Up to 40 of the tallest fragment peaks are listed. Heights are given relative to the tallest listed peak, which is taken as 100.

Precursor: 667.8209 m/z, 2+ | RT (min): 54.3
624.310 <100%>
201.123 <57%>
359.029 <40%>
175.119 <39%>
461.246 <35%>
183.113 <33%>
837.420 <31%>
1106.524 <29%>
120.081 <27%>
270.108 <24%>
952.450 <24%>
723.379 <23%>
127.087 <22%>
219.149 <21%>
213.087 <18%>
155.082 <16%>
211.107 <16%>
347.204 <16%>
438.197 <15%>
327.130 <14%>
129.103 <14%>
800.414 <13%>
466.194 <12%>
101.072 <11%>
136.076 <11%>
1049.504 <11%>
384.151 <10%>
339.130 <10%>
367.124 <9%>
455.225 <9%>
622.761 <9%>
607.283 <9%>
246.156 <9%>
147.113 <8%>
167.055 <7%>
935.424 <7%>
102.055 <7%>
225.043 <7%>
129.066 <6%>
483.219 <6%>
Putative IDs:
1. EVGPDNVYNTAR - very strong, 99%
Modified residues: none
Bonds covered: 10 of 11
Precursor neutral mass: 1333.627 Da
Peak identities:
102.055 → a1
127.087 → GP-CO internal
136.076 → imm Y
155.082 → GP internal
175.119 → y1
201.123 → a2
211.107 → b2-H2O
213.087 → PD internal
246.156 → y2
270.108 → GPD internal
327.130 → PDN internal
347.204 → y3
384.151 → GPDN internal
461.246 → y4
607.283 → y5-NH3
624.310 → y5
723.379 → y6
837.420 → y7
935.424 → y8-NH3
952.450 → y8
1049.504 → y9
1106.524 → y10

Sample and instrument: Organism of origin: Arabidopsis thaliana. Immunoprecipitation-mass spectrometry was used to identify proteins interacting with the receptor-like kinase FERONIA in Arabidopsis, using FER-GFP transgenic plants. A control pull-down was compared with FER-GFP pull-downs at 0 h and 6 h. Sample conditions: genotype: FER-GFP transgenic; treatment: FER-GFP pull-down. Digestion was done with trypsin. The peptide ions were fragmented by HCD; the mass spectrometer was Q Exactive Plus.